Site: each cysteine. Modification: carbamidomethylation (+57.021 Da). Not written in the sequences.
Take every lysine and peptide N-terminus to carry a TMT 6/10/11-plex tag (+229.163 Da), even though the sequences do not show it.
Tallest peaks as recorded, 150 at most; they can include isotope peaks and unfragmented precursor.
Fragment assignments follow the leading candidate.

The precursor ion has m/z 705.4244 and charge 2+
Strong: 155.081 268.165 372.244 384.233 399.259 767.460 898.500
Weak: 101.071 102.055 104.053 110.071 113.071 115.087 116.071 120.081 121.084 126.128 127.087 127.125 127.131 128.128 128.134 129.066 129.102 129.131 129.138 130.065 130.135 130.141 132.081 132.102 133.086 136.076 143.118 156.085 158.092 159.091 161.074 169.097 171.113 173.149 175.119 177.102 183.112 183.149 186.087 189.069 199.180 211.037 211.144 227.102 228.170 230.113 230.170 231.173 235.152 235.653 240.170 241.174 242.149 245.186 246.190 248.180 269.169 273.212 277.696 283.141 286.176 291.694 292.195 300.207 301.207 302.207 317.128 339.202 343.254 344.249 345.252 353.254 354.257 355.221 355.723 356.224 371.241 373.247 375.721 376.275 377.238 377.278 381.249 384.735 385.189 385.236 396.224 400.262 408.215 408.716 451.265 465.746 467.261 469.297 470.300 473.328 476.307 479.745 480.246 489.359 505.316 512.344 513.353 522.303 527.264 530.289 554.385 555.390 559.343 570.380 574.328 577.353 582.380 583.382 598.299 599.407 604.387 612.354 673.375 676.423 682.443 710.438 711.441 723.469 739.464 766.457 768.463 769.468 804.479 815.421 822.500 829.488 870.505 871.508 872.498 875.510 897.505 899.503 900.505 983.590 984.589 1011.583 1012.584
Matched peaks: 132.102 y1, 245.186 y2, 399.259 y4, 512.344 y5, 301.207 b1, 372.244 b2, 469.297 b3, 582.380 b4, 710.438 b5, 767.460 b6, 898.500 b7, 1011.583 b8, 381.249 y4-H2O, 273.212 a1, 344.249 a2, 554.385 a4, 682.443 a5, 739.464 a6, 870.505 a7, 983.590 a8, 268.165 int LPG, 317.128 int QGM, 339.202 int PLQ, 396.224 int PLQG, 527.264 int PLQGM, 101.071 Imm-Q, 104.053 Imm-M, 230.170 cleaved tag, 126.128 tag reporter, 127.125 tag reporter, 127.131 tag reporter, 128.128 tag reporter, 128.134 tag reporter, 129.131 tag reporter, 129.138 tag reporter, 130.135 tag reporter, 130.141 tag reporter, 231.173 cleaved tag 13C, 246.190 y2 13C, 269.169 int LPG 13C, 302.207 b1 13C, 345.252 a2 13C, 373.247 b2 13C, 400.262 y4 13C, 470.300 b3 13C, 555.390 a4 13C, 583.382 b4 13C, 711.441 b5 13C, 768.463 b6 13C, 769.468 b6 13C2, 871.508 a7 13C, 899.503 b7 13C, 900.505 b7 13C2, 984.589 a8 13C, 1012.584 b8 13C
Match: AAPLQGMLPGLL, probability 0.99
PTMs: only the fixed ones | Theoretical neutral mass: 1408.8315 Da | Explained intensity: 61% | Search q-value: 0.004 | Source protein: Collagen alpha-3(VI) chain (COL6A3, P12111) | Precursor neutral mass: 1408.834 Da | Order not fixed by the main ion series: P9-G10

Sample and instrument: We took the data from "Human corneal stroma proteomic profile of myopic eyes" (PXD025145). The analysed material came from Homo sapiens. Protease: trypsin. The mass spectrometer used was Q Exactive, with HCD as the fragmentation method.